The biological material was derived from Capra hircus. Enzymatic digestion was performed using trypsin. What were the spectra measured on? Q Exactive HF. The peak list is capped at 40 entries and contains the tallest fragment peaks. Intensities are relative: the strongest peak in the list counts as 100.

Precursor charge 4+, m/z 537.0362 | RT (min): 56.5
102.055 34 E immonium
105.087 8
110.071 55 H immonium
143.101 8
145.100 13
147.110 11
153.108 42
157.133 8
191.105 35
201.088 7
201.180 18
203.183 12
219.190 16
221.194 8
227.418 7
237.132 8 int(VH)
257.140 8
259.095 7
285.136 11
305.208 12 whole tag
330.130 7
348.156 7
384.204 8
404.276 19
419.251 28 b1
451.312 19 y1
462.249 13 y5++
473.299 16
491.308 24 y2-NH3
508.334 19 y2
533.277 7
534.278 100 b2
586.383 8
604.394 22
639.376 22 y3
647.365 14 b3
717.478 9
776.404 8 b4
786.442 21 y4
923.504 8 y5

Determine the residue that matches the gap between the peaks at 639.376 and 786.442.
Observed difference: 147.066. Matching residue: phenylalanine (F). Residue mass: 147.068.

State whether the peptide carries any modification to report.
Reportable modification: yes; an iTRAQ 8-plex tag on the N-terminus and an iTRAQ 8-plex tag on K13.

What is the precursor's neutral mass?
The value is 2144.116 Da, the product of (m/z − 1.00728) and 4.

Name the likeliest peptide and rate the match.
(+304.21)-NDLEEAFVHFMGK(+304.21) (0.99)

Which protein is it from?
ADP-dependent glucokinase (ADPGK, A0A452FNT7), residues 113 to 125 (other genes whose proteins hold it: 1).

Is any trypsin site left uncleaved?
Zero.